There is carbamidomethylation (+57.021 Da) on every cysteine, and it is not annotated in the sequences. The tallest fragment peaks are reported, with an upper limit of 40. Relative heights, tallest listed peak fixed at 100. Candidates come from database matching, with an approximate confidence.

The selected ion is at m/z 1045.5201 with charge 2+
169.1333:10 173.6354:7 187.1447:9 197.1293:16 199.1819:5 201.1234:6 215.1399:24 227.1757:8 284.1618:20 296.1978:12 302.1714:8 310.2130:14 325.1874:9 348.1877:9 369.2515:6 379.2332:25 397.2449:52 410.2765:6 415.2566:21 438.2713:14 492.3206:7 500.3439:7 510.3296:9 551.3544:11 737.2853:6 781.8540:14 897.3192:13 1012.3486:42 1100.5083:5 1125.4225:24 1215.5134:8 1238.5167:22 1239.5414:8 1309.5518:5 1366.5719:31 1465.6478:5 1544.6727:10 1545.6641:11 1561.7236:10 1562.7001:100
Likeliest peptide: ITLSLPVGALIN(deam)CCDNSGGK
Conf.: confident
Molecular formula: C87H148N24O31S2
Calculated mass: 2089.0184 Da
Matched intensity: 82%
Bonds covered: 12 of 19
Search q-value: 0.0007
Identified fragments: 187.14: a2 | 197.13: b2-18 | 199.18: internal LI-28 | 201.12: internal LS | 215.14: b2 | 227.18: internal LI | 284.16: internal TLS-18 | 302.17: internal TLS | 310.21: b3-18 | 325.19: internal PVGA | 348.19: y4 | 397.24: b4-18 | 415.26: b4 | 438.27: internal PVGAL | 510.33: b5-18 | 551.35: internal PVGALI | 737.29: y7 | 781.85: y15^2+ | 897.32: y8 | 1012.35: y9 | 1125.42: y10 | 1238.52: y11 | 1309.55: y12 | 1366.57: y13 | 1465.65: y14 | 1544.67: y15-18 | 1545.66: y15-17 | 1562.70: y15

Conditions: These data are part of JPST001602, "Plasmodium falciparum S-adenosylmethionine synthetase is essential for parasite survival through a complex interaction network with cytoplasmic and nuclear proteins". Sample conditions: organism: Plasmodium falciparum; strain: NF54; extract: streptavidin pull-down of biotinylated proteins; method: nanoLC-MS/MS Orbitrap Exploris 480 DDA positive mode. The digestion used trypsin. For these spectra the fragmentation method was HCD.